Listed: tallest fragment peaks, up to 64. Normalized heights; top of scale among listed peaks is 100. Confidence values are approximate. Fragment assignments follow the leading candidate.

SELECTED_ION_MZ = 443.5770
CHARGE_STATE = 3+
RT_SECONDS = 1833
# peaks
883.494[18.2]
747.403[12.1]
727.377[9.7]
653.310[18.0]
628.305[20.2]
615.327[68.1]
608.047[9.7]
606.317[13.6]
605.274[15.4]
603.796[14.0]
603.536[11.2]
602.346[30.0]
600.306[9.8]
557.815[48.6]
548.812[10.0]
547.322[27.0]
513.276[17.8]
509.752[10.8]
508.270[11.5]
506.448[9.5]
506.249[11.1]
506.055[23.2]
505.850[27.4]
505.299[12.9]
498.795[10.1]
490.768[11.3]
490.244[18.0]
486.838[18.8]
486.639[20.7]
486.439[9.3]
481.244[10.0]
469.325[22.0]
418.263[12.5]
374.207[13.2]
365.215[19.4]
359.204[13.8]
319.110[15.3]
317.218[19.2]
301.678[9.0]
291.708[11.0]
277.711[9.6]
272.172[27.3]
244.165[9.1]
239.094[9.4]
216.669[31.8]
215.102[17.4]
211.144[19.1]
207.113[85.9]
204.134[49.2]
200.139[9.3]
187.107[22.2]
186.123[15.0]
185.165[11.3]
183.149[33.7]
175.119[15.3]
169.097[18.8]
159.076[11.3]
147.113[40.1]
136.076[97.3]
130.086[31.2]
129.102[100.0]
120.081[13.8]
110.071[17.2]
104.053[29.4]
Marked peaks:
ion	m/z
y1-H2O	129.102
y1-NH3	130.086
y1	147.113
y2-H2O	186.123
a2	187.107
y2	204.134
b2	215.102
y6^2	301.678
y3	317.218
y4	418.263
y5	505.299
y9^2	508.270
VRQE internal	513.276
y10-H2O^2	548.812
y10^2	557.815
y6	602.346
y11-H2O^2	606.317
y11^2	615.327
b6	727.377
Shortlist:
1) VDVRQEPSTLGK (confident, 99%)
Theoretical neutral mass: 1327.7096 Da
Protein's organism: Mus musculus
Precursor neutral mass: 1327.709 Da

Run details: organism=Mus musculus. Recorded for this sample: strain: NRAS-mutated mouse melanoma cells; material: cultured melanoma cells; medium: HAM F-12 with 10% fetal bovine serum; extract: anti-ARAF immunoprecipitation, on-bead tryptic digest. Proteolysis: trypsin. MS2 spectra: HCD, acquired on Q Exactive HF-X.